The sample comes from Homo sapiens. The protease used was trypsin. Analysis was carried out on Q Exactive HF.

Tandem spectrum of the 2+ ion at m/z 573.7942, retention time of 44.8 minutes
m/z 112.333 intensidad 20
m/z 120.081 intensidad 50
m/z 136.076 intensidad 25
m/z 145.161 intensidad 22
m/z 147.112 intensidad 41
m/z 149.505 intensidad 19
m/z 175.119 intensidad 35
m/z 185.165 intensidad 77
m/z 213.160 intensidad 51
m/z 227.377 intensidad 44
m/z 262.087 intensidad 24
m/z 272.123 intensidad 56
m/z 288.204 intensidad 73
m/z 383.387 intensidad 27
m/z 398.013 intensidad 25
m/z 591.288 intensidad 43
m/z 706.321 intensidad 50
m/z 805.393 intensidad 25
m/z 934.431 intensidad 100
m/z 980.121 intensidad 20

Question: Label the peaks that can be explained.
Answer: y1 (175.119); a2 (185.165); b2 (213.160); internal-VDG (272.123); y2 (288.204); y5 (591.288); y6 (706.321); y7 (805.393); y8 (934.431)

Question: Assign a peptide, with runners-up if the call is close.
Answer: IVEVDGMDLR, probability 0.99